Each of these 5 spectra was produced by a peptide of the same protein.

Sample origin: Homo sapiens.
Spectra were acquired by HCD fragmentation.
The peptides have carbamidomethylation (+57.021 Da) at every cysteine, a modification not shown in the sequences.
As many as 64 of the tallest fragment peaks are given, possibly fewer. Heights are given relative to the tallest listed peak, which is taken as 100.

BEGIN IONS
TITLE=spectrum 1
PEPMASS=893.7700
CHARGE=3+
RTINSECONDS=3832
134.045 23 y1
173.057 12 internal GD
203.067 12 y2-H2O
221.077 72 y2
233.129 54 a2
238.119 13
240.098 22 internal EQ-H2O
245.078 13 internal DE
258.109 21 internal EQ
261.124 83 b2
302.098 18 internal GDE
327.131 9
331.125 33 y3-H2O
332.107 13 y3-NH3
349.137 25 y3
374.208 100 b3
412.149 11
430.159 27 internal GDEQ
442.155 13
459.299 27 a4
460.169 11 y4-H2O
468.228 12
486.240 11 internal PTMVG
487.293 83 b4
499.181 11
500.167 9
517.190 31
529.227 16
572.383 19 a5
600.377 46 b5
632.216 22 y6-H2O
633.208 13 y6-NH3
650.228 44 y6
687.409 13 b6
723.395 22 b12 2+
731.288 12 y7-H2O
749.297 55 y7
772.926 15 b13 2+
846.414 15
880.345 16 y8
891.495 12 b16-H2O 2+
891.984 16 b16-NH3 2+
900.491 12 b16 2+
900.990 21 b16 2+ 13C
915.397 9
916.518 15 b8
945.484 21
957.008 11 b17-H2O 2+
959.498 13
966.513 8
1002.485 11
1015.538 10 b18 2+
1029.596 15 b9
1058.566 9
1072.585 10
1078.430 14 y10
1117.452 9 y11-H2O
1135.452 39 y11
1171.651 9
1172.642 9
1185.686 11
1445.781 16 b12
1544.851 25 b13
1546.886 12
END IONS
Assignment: PYLLISTQIRMEVGPTMVGDEQSD (99%)

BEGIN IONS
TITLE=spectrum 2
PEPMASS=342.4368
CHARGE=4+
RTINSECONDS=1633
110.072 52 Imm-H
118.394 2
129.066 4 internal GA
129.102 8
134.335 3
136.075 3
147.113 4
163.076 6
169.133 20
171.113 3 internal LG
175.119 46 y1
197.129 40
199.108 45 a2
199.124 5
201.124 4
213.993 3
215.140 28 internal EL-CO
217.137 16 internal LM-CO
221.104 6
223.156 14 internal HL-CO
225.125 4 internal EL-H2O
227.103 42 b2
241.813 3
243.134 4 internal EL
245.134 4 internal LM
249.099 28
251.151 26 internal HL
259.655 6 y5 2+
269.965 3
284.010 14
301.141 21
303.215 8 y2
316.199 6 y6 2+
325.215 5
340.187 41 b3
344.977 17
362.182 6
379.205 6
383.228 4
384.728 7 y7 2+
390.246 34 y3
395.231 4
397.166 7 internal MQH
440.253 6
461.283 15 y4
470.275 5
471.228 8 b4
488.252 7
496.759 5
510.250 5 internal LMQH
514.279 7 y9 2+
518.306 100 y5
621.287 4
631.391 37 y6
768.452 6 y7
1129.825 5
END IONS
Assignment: PELMQHLGASKR (99%)

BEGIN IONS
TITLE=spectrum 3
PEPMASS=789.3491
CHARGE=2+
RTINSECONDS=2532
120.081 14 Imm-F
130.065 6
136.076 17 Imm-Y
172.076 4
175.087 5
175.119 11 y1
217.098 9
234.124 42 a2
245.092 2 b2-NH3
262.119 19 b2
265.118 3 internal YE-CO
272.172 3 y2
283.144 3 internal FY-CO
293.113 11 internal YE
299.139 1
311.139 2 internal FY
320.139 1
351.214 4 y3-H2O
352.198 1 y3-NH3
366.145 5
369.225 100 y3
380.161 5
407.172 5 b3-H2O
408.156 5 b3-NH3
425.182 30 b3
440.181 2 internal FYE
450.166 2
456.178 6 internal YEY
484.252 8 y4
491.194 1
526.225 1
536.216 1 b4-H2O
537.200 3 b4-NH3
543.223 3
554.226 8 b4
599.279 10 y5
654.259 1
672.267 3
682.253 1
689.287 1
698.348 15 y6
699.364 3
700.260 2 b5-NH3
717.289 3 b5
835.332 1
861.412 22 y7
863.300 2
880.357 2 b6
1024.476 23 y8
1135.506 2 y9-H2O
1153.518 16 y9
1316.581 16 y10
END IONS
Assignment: NFYEYYVDDPPR (99%)

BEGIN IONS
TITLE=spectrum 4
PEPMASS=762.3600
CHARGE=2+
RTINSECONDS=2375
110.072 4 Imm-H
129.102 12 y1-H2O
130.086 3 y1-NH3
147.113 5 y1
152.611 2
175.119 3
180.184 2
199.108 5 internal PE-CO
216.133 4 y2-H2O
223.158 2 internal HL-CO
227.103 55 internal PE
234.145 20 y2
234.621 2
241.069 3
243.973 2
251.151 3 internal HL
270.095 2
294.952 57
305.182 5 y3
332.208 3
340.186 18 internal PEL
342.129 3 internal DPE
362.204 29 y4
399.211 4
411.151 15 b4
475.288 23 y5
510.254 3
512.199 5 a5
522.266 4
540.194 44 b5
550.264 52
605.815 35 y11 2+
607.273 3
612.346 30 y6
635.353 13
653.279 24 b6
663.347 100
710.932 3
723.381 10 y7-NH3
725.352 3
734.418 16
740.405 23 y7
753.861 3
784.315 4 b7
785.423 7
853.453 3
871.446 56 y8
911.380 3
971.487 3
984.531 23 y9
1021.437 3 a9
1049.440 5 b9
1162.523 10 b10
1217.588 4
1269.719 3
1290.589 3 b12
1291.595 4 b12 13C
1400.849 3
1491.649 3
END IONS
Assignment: (-17.03)-QSDPELMQHLGASK (99%)

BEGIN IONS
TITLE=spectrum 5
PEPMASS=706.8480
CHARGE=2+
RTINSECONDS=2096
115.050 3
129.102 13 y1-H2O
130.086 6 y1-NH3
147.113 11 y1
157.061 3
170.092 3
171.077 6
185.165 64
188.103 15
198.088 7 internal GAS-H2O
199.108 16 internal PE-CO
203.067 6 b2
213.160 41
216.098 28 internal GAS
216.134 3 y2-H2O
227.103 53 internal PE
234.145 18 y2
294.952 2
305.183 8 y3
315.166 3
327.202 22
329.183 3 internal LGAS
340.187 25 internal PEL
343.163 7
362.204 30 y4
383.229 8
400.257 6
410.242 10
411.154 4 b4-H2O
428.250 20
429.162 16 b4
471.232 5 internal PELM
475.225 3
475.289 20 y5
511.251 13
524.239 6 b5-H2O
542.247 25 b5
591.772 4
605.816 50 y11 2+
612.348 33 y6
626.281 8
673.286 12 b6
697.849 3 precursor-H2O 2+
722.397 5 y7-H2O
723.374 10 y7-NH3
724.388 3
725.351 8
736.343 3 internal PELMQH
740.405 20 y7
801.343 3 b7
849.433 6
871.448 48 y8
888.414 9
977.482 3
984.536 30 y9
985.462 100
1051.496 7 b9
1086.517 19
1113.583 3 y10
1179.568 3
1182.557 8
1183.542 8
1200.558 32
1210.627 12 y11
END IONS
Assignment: SDPELMQHLGASK (99%)

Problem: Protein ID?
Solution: GTP cyclohydrolase 1 feedback regulatory protein (GCHFR, P30047).

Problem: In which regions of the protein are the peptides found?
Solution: PYLLISTQIRMEVGPTMVGDEQSD (2-25), QSDPELMQHLGASK (23-36), SDPELMQHLGASK (24-36), PELMQHLGASKR (26-37), NFYEYYVDDPPR (43-54).

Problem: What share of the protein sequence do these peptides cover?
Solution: covered=48; length=84 residues; coverage=57%